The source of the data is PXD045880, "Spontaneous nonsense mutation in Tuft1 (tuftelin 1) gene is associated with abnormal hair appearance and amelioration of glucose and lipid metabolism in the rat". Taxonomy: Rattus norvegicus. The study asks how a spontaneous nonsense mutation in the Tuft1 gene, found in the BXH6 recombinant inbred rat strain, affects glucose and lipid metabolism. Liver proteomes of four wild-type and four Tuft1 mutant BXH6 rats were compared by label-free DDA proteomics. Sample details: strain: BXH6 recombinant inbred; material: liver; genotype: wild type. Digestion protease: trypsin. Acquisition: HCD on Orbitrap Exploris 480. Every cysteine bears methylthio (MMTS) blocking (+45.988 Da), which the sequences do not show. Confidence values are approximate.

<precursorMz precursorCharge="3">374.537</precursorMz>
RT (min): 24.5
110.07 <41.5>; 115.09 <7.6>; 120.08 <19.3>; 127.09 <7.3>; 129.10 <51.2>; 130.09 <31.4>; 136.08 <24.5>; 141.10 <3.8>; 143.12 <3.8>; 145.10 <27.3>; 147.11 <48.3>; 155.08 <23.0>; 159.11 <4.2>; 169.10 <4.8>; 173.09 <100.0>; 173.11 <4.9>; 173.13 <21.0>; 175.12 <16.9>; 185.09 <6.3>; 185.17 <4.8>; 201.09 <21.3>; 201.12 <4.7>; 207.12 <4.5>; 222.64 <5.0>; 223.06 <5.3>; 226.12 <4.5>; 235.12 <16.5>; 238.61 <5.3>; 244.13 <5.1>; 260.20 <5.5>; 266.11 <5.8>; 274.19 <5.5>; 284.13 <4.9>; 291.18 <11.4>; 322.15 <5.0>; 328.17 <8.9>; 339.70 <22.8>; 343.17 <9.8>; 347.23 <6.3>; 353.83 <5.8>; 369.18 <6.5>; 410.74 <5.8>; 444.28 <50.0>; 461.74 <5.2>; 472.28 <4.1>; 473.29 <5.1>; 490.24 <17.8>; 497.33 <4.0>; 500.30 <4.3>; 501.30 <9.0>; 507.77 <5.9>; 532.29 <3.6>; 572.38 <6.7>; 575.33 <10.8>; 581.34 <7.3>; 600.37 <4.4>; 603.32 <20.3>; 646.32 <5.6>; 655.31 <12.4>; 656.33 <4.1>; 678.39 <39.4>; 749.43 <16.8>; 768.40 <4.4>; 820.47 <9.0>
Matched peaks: imm. H = 110.07, y1-H2O+ = 129.10, y1-NH3+ = 130.09, AP-CO internal = 141.10, y1+ = 147.11, AP internal = 169.10, a2+ = 173.09, SL-CO internal = 173.13, PS internal = 185.09, b2+ = 201.09, SL internal = 201.12, PH-CO internal = 207.12, y4++ = 222.64, TAA-H2O internal = 226.12, PH internal = 235.12, TAA internal = 244.13, y2+ = 260.20, b3-H2O+ = 284.13, y5++ = 291.18, HPS internal = 322.15, y6++ = 339.70, y3+ = 347.23, y8++ = 410.74, y4+ = 444.28, y5+ = 581.34, y6+ = 678.39, y7+ = 749.43, y8+ = 820.47
Top candidate: AETAAPHPSLK
Chance of being right: 0.99
Runners-up: n/a
Elemental formula: C49H80N14O16 | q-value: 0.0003 | From protein: GATA zinc finger domain containing 2A (Gatad2a, A0ABK0LDI1) | Position in protein: 489-499 | Protein's organism: Rattus norvegicus | Observed mass: 1120.589 Da | Order taken from the database: A1-E2